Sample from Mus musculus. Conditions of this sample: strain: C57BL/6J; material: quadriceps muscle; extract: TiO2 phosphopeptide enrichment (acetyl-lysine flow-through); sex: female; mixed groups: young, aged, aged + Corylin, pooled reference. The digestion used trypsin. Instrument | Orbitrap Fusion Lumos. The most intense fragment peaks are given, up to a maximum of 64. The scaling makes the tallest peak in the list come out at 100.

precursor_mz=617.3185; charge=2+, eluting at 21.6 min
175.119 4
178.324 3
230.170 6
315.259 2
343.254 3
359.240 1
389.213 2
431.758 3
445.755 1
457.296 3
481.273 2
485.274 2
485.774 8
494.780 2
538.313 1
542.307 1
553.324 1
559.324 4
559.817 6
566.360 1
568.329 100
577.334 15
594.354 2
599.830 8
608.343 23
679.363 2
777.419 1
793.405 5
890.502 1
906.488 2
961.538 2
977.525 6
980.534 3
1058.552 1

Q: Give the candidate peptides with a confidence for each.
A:
1. [TMT6plex]-INHGGS[Phospho]LAR	firm

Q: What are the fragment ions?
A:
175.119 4 [y1]
178.324 3 [none]
230.170 6 [tag ion]
315.259 2 [a1]
343.254 3 [b1]
359.240 1 [y3]
389.213 2 [b6-H3PO4(2+)]
431.758 3 [none]
445.755 1 [b7-H3PO4(2+)]
457.296 3 [b2]
481.273 2 [b8-H3PO4(2+)]
485.274 2 [none]
485.774 8 [none]
494.780 2 [none]
538.313 1 [none]
542.307 1 [y6-H3PO4]
553.324 1 [none]
559.324 4 [none]
559.817 6 [none]
566.360 1 [a3]
568.329 100 [parent-H3PO4(2+)]
577.334 15 [b3-NH3]
594.354 2 [b3]
599.830 8 [none]
608.343 23 [none]
679.363 2 [y7-H3PO4]
777.419 1 [b6-H3PO4]
793.405 5 [y8-H3PO4]
890.502 1 [b7-H3PO4]
906.488 2 [none]
961.538 2 [b8-H3PO4]
977.525 6 [none]
980.534 3 [none]
1058.552 1 [none]

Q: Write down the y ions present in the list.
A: y1 and y3.

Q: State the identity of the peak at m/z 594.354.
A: m/z 594.354 is assigned as b3, that is, the first 3 residues (INH), charge 1+.

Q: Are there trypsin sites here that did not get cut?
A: Missed sites: 0.

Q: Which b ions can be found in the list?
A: b1, b2 and b3.